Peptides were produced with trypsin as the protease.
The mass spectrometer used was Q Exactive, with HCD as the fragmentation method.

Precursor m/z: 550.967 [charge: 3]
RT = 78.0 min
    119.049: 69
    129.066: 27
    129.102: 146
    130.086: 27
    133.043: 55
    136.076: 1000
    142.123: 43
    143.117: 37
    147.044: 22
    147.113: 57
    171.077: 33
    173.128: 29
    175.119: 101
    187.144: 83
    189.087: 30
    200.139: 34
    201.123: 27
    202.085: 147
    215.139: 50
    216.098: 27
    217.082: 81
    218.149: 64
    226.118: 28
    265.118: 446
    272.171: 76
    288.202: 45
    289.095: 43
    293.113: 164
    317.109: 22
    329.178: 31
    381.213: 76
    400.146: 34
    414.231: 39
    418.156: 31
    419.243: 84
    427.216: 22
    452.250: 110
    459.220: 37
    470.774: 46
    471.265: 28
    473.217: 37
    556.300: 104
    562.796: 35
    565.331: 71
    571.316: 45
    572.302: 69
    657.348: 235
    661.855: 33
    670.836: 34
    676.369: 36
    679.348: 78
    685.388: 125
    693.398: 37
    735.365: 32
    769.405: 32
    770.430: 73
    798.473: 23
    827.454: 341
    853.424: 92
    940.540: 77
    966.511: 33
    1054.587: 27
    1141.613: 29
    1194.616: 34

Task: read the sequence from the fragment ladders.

The uncharged mass of the precursor at m/z 550.967 (3+) is 1649.879 Da.

y series, C-terminal end first, starting from the mass of water plus a proton (19.018):
y1 147.113: +128.095 = K
y2 218.149: +71.036 = A
y3 381.213: +163.064 = Y
y4 452.250: +71.037 = A
y5 565.331: +113.081 = L/I
y6 693.398: +128.067 = Q
y7 853.424: +160.026 = C(+57.02)
y8 966.511: +113.087 = L/I
y10 1194.616: +228.105 = maybe D + L/I, or E + V, or M + P, or N + N; order not shown
From the final y ion to the whole peptide (MH+): 456.27 = an unread stretch

We read the b series from the N-terminus, starting from a proton (1.007):
b2 215.139: +214.132 = maybe L/I + T; order not shown
b3 329.178: +114.039 = N
b5 572.302: +243.124 = maybe D + K, or R + S; order not shown
b6 685.388: +113.086 = L/I
b7 798.473: +113.085 = L/I

Given the precursor mass, the b ion at 329.178 and the y ion at 1194.616 break bonds that are 128.10 apart: K
Given the precursor mass, the b ion at 572.302 and the y ion at 1194.616 break bonds that are 115.02 apart: D

Reading, N- to C-terminus: (214.132 Da)NKDLLC(cam)QLAYAK (unresolved stretches are given as masses). Read L as L or I.

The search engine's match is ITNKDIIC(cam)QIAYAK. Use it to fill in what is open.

214.132: IT, 214.132 by calculation
The peptide's calculated mass is 1649.881 Da.

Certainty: 99%
Annotated peaks: 129.102 y1-18, 130.086 y1-17, 133.043 immonium C(cam), 136.076 immonium Y, 147.113 y1, 187.144 a2, 200.139 y2-18, 201.123 y2-17, 215.139 b2, 216.098 internal TN, 218.149 y2, 289.095 internal C(cam)Q, 329.178 b3, 381.213 y3, 427.216 y7^2+, 452.250 y4, 459.220 internal TNKD, 473.217 internal C(cam)QIA, 565.331 y5, 572.302 b5, 661.855 y11^2+, 676.369 y6-17, 685.388 b6, 693.398 y6, 769.405 y13^2+, 798.473 b7, 853.424 y7, 966.511 y8, 1194.616 y10